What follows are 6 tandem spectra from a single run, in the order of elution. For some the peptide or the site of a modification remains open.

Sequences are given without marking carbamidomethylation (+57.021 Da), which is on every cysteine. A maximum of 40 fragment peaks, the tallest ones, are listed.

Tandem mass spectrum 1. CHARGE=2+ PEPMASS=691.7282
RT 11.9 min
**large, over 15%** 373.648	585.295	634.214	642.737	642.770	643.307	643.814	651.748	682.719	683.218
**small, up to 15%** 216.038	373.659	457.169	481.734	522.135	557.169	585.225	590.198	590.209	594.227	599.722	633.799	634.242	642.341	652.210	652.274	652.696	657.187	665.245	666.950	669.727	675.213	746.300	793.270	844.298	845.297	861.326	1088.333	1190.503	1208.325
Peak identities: y4 = 590.198, y5 = 746.300, y5 2+ = 373.648, y6 = 861.326, y8 2+ = 634.214, b3 = 522.135, b5 = 793.270, b8 = 1208.325, y6-NH3 = 844.298, precursor-H3PO4 2+ = 642.737, precursor-H2O 2+ = 682.719, precursor-NH3 2+ = 683.218, y6-NH3 isotope = 845.297
Top hit: DY[Phospho]YDRGY[Phospho]DR
P(correct): 65%
Not ruled out: DYY[Phospho]DRGY[Phospho]DR (35%)
The site of the modification is ambiguous.
Protein: Transformer-2 protein homolog beta (TRA2B, P62995)

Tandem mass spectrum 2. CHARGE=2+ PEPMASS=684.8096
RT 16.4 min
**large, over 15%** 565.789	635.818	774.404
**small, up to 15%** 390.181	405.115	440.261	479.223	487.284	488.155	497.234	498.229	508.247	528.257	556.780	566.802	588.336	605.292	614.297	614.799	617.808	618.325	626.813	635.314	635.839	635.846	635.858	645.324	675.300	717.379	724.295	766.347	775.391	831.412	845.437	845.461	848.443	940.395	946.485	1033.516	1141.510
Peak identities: y5 = 487.284, y6 = 588.336, y7 = 717.379, y8 = 774.404, y9 = 845.437, y10 = 946.485, y11 = 1033.516, y12 2+ = 565.789, y12-H2O 2+ = 556.780, b4-H2O = 405.115, b6-H3PO4 = 497.234, precursor-H3PO4 2+ = 635.818
Top hit: AS[Phospho]PSTAGETPSGVK
P(correct): 99%
Calculated monoisotopic mass: 1367.5970 Da
Matched intensity: 71%
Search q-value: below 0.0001
Protein: Translation initiation factor eIF2B subunit delta (EIF2B4, Q9UI10)

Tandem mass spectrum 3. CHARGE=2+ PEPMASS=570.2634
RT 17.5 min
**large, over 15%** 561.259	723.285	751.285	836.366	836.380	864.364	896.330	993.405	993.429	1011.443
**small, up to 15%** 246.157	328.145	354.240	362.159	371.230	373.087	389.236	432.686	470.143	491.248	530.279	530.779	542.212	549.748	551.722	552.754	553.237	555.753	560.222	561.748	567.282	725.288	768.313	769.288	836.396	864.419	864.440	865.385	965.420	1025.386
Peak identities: y3 = 389.236, b5 = 751.285, b6 = 864.364, b6 2+ = 432.686, b7 = 993.405, y3-H2O = 371.230, b3-NH3 = 470.143, a5 = 723.285, a6 = 836.366, precursor-H2O 2+ = 561.259, precursor-NH3 2+ = 561.748
Top hit: SRY[Phospho]TYLEK
P(correct): 50%
Not ruled out: SRYTY[Phospho]LEK (10%)
The site of the modification is ambiguous.

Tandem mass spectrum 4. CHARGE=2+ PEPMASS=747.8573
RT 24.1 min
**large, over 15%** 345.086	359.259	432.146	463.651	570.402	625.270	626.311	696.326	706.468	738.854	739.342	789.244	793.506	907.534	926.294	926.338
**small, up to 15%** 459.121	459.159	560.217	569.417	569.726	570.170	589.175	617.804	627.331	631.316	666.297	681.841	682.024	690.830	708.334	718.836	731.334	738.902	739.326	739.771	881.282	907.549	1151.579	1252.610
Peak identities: y3 = 359.259, y6 = 706.468, y7 = 793.506, y8 = 907.534, y10 2+ = 626.311, y11 2+ = 690.830, b6 = 789.244, b7 = 926.294, b7 2+ = 463.651, b10 2+ = 625.270, y10-NH3 2+ = 617.804, b4-H2O = 570.170, b9-NH3 2+ = 560.217, b11-NH3 2+ = 666.297, precursor-H2O 2+ = 738.854, precursor-NH3 2+ = 739.342, int. TY[Phospho] = 345.086
Top hit: NETY[Phospho]NSHPLLVK
P(correct): 99%
Calculated monoisotopic mass: 1493.6916 Da
Matched intensity: 60%
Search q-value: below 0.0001
Protein: THO complex subunit 2 (THOC2, Q8NI27)

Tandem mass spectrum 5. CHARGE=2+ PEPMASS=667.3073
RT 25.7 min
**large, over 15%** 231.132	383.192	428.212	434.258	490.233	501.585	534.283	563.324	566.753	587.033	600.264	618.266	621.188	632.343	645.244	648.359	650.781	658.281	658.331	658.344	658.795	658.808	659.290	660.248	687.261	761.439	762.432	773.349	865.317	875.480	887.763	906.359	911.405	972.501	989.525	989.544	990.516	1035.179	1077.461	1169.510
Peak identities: y4 = 434.258, y6 = 648.359, y7 = 761.439, y8 = 875.480, y9 = 989.525, y2-NH3 = 231.132, y9-NH3 = 972.501, precursor-NH3 2+ = 658.795
Top hit: TY[Phospho]NNLDVSVTK
P(correct): 50%
Not ruled out: T[Phospho]YNNLDVSVTK (45%)
The site of the modification is ambiguous.
Protein: 5'-AMP-activated protein kinase subunit gamma-1 (PRKAG1, P54619)

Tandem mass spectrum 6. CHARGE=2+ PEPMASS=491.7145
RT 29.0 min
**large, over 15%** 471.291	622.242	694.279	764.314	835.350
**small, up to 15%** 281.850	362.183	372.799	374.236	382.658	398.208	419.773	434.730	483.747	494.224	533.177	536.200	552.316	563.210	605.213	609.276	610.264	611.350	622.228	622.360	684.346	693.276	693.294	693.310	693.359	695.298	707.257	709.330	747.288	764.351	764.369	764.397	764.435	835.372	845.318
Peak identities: y4 = 622.242, y5 = 693.276, y6 = 764.314, y6 2+ = 382.658, y7 = 835.350, y3-NH3 = 362.183, y4-NH3 = 605.213, y6-NH3 = 747.288
Top hit: FAAAY[Phospho]GFR
P(correct): 99%
Calculated monoisotopic mass: 981.4110 Da
Matched intensity: 54%
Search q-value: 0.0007
Protein: Nuclear prelamin A recognition factor (NARF, Q9UHQ1)

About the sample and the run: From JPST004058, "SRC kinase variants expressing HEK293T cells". This one is from Homo sapiens. Conditions of this sample: strain: HEK293T; material: cell lysate; extract: TiO2 phosphopeptide enrichment. Cleaved with trypsin.